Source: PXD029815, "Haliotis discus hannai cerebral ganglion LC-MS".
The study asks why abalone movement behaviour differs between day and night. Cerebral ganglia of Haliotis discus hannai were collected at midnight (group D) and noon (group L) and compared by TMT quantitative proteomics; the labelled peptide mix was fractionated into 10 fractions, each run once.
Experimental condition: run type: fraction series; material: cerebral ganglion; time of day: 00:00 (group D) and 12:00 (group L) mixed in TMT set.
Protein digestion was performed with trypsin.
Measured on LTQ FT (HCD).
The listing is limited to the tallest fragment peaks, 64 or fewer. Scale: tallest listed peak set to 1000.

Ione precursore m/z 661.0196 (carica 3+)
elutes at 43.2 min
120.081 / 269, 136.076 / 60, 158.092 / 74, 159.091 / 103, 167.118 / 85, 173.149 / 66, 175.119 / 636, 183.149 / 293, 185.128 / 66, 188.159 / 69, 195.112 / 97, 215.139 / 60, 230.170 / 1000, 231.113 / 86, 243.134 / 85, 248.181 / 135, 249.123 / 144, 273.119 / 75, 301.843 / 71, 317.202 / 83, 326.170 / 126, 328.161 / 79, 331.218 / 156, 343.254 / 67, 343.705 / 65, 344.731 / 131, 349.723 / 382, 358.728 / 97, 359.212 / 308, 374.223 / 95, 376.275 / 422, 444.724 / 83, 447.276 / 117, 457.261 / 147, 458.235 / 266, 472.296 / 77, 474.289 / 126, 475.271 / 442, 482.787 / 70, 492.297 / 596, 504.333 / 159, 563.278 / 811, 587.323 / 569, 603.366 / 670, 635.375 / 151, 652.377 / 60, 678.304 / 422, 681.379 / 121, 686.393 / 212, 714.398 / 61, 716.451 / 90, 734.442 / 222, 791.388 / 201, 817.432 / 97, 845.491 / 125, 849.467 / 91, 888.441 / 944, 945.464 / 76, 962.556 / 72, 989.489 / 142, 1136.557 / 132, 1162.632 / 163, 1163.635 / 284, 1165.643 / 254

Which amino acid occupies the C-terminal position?
Arginine, written R.

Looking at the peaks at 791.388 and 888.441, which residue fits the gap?
It works out to 97.053, which fits proline (P) (residue mass 97.053).

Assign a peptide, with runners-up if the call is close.
SGTK[TMT6plex]IEFTPIDSSVDR, 0.99

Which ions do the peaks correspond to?
imm(F) 120.081
y1-NH3+ 158.092
y1+ 175.119
y3++ 195.112
int(IE-CO) 215.139
tag ion 230.170
int(FT-H2O) 231.113
int(IE) 243.134
int(FT) 249.123
y2-NH3+ 273.119
int(PID) 326.170
b5-H2O++ 349.723
b5++ 358.728
y8++ 444.724
y4-H2O+ 458.235
y5+ 563.278
b9-NH3++ 587.323
b4+ 603.366
b10++ 652.377
y6+ 678.304
b5+ 716.451
y7+ 791.388
b6+ 845.491
y8+ 888.441
y9+ 989.489
y10+ 1136.557